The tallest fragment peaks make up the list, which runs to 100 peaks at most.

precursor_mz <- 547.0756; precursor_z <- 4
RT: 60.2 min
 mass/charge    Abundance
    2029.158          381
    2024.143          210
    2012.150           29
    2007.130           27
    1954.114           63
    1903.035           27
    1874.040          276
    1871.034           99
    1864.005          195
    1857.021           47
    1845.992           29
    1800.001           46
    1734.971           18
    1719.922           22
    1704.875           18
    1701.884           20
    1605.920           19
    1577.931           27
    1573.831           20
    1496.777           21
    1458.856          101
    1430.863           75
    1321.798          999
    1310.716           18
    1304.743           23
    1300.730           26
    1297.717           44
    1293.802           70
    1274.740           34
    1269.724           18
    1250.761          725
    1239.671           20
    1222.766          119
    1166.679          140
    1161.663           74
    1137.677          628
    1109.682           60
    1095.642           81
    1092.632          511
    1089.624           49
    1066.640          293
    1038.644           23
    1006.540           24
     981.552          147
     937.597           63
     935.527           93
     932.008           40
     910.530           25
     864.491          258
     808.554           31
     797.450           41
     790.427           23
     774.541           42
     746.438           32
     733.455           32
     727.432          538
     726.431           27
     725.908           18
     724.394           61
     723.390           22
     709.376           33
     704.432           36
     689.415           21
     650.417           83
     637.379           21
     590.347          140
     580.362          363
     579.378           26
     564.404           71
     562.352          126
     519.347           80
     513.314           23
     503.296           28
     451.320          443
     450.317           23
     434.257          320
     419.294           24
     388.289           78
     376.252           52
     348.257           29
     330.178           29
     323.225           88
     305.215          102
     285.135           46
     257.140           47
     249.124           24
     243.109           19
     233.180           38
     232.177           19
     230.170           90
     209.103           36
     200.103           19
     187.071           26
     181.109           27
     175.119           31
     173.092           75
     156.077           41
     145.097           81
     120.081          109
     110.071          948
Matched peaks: 451.320 [y1]; 580.362 [y2]; 727.432 [y3]; 864.491 [y4]; 935.527 [y5]; 376.252 [b1]; 808.554 [b2]; 937.597 [b3]; 1066.640 [b4]; 1137.677 [b5]; 1250.761 [b6]; 1321.798 [b7]; 1458.856 [b8]; 1605.920 [b9]; 1734.971 [b10]; 562.352 [y2-H2O]; 348.257 [a1]; 1038.644 [a4]; 1109.682 [a5]; 1222.766 [a6]; 1293.802 [a7]; 1430.863 [a8]; 1577.931 [a9]; 181.109 [AH-CO internal]; 209.103 [AH internal]; 257.140 [HF-CO internal]; 285.135 [HF internal]; 110.071 [imm(H)]; 120.081 [imm(F)]; 305.215 [tag ion]
Rank 1: (tmtpro)-AK(tmtpro)EEALAHFEK(tmtpro) (secure, 99%)
Mods: a TMTpro tag on the N-terminus, a TMTpro tag on K2 and a TMTpro tag on K11
Chemical formula: C81[13C]21H164N18[15N]6O27
Precursor error: +0.4 ppm
Share of listed intensity explained: 58%
Bond coverage: 10 of 10
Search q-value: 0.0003
From protein: RING-type E3 ubiquitin transferase (Trim36, F1LY63)
Location: 295-305
Observed mass: 2184.273 Da
Order not shown by the fragments: none

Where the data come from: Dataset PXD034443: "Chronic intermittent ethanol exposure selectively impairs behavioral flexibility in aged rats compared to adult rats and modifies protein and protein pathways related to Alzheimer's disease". Taxon: Rattus norvegicus. The sample was digested using trypsin. Mass spectrometer: Q Exactive HF.